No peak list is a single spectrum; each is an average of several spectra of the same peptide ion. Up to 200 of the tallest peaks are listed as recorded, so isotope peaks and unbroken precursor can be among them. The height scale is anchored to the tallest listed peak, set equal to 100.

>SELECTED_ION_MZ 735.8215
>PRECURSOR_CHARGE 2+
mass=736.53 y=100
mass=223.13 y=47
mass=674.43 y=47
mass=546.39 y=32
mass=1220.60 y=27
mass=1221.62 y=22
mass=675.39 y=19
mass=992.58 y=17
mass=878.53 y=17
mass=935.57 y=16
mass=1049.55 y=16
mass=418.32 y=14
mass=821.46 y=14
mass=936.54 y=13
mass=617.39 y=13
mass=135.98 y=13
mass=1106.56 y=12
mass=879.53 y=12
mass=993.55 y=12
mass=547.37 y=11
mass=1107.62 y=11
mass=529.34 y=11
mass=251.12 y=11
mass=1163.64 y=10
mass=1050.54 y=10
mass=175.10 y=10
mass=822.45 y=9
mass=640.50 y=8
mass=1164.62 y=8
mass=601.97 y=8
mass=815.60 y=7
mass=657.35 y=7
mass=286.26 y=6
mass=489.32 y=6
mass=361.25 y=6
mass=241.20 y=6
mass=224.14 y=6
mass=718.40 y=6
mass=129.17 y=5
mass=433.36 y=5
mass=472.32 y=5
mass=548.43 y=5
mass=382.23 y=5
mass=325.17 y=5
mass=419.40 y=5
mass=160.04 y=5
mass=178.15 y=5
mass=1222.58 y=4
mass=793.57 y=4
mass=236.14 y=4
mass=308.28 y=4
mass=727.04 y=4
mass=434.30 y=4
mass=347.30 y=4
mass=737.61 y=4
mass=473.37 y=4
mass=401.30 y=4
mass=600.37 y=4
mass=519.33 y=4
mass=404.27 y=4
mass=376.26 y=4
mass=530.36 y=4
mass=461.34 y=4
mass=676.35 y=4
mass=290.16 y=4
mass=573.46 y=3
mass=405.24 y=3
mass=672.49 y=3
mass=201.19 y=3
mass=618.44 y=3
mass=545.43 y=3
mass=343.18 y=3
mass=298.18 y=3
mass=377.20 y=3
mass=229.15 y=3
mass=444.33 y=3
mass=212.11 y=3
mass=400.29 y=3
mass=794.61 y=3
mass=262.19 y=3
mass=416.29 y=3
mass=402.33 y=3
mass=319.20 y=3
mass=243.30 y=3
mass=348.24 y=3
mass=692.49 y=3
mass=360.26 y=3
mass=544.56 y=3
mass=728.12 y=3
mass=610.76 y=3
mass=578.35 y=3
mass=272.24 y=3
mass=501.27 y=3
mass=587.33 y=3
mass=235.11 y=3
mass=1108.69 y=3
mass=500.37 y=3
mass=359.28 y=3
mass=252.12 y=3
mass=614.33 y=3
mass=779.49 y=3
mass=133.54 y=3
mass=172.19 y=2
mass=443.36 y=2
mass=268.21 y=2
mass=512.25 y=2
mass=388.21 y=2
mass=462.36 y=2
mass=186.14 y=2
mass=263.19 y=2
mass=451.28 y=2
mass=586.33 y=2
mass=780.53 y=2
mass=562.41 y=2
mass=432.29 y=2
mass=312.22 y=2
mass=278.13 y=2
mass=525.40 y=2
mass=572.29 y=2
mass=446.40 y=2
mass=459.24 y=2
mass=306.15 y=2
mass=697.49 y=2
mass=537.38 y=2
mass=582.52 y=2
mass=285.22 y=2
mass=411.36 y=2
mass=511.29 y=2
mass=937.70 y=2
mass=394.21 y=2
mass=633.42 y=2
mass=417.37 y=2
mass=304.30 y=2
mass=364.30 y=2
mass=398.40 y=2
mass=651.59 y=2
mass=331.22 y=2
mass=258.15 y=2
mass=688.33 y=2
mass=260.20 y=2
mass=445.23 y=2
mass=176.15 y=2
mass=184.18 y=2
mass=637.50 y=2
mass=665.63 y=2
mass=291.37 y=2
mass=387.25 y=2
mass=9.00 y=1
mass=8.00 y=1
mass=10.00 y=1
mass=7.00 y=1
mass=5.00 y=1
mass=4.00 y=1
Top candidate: SYGGGGGGGFGAGAGGER, 0.99
Chemical formula: C60H87N21O23
Theoretical neutral mass: 1469.6284 Da
Intensity explained: 53%
Ions assigned: y1 (175.10) | a2 (223.13) | b2 (251.12) | y2-H2O (286.26) | b3-H2O (290.16) | y2 (304.30) | b3 (308.28) | b4-H2O (347.30) | y3 (361.25) | a5 (394.21) | y4-H2O (400.29) | y4-NH3 (401.30) | b5-H2O (404.27) | y4 (418.32) | y4 13C (419.40) | a6 (451.28) | b6-H2O (461.34) | y5-NH3 (472.32) | y5 (489.32) | y6-NH3 (529.34) | y6-NH3 13C (530.36) | y6 (546.39) | y6 13C (547.37) | y7-NH3 (600.37) | y7 (617.39) | y7 13C (618.44) | y8-NH3 (657.35) | y8 (674.43) | y8 13C (675.39) | p-H2O++ (727.04) | b10-H2O (779.49) | y9 (821.46) | y9 13C (822.45) | y10 (878.53) | y10 13C (879.53) | y11 (935.57) | y12 (992.58) | y12 13C (993.55) | y13 (1049.55) | y13 13C (1050.54) | y14 (1106.56) | y15 (1163.64) | y15 13C (1164.62) | y16 (1220.60) | y16 13C (1221.62)

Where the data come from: Derived from Zea mays. Fragmentation method: HCD. Expect fragment mass errors of up to 0.5 m/z.